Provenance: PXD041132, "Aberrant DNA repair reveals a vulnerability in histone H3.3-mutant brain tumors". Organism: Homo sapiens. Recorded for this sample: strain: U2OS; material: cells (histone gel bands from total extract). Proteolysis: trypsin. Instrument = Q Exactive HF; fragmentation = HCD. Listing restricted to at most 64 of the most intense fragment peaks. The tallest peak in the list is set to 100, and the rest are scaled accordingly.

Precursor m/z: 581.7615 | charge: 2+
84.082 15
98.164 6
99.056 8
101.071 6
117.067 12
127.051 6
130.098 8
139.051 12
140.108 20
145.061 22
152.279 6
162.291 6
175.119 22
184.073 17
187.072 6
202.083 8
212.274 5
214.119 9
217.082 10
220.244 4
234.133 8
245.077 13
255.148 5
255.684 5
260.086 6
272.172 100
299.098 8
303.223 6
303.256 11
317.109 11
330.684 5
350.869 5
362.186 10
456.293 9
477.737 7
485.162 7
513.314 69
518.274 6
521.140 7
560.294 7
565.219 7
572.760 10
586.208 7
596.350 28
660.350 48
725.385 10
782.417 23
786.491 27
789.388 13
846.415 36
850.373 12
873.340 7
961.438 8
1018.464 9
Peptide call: GSGDGEM[+15.9949]GK[+56.0262]PR
Probability correct: 90%
Modifications: oxidation on M7 and propionylation on K9
Formula: C45H75N15O19S
Monoisotopic mass: 1161.5084 Da
Matched intensity: 66%
Bond coverage: 9 of 10
Taxon: Homo sapiens
Order not shown by the fragments: G1-S2
Assigned peaks: y1 at 175.119 | y2 at 272.172 | y3 at 456.293 | y4 at 513.314 | y5 at 660.350 | y6 at 789.388 | y7 at 846.415 | y8 at 961.438 | y9 at 1018.464 | b2 at 145.061 | b3 at 202.083 | b4 at 317.109 | y2-NH3 at 255.148 | y5-CH4SO at 596.350 | y7-CH4SO at 782.417 | b2-H2O at 127.051 | b3-H2O at 184.073 | b4-H2O at 299.098 | b6-H2O at 485.162 | b7-CH4SO at 586.208 | b9-H2O at 873.340 | a2 at 117.067 | p-H2O++ at 572.760 | int. GE at 187.072 | int. SGD at 260.086